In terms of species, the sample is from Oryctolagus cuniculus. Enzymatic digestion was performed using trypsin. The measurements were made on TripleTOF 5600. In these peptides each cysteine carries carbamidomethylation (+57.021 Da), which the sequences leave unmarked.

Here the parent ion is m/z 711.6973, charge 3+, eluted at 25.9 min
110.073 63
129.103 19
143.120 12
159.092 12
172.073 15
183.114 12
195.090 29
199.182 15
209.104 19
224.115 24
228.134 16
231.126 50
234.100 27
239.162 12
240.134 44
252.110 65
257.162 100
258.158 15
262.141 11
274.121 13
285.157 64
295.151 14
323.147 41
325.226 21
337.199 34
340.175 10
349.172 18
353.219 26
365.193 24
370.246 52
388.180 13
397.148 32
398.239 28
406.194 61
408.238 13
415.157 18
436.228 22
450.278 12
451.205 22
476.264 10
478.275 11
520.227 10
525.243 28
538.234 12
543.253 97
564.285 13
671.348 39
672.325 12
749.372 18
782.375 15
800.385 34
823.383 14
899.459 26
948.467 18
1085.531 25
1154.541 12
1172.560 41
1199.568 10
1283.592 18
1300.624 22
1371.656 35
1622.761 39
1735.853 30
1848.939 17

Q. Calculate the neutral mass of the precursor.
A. The value is 2132.070 Da, the product of (m/z − 1.00728) and 3.

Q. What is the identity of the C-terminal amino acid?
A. K (lysine).

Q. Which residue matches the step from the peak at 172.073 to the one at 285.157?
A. It works out to 113.084, which fits leucine or isoleucine (L/I) (residue mass 113.084).

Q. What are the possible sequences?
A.
  GGGLLIGGHAQSWVEKHGSDK: 99%

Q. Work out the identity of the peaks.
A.
110.073 → H immonium
129.103 → y1-H2O
159.092 → W immonium
172.073 → b3
195.090 → y4-NH3^2+
209.104 → HA internal
228.134 → GGL internal
252.110 → GGH internal
257.162 → a4
262.141 → y2
274.121 → SW internal
285.157 → b4
323.147 → GGHA internal
349.172 → y3
365.193 → IGGH internal
370.246 → a5
388.180 → y4-H2O
397.148 → HGSD internal
398.239 → b5
406.194 → y4
525.243 → y5-H2O
543.253 → y5
671.348 → y6
782.375 → y7-H2O
800.385 → y7
899.459 → y8
1085.531 → y9
1172.560 → y10
1283.592 → y11-NH3
1300.624 → y11
1371.656 → y12
1622.761 → y15
1735.853 → y16
1848.939 → y17

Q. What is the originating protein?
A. TRPM8 channel-associated factor 3 (LOC100358868, G1SF28), residues 146 to 166.

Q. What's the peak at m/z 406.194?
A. The peak at m/z 406.194 comes from y4, that is, the last 4 residues (GSDK), charge 1+.

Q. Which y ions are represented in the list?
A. y2, y3, y4, y5, y6, y7, y8, y9, y10, y11, y12, y15, y16 and y17.

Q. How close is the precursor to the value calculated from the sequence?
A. -2.9 ppm, based on a calculated m/z of 711.6994.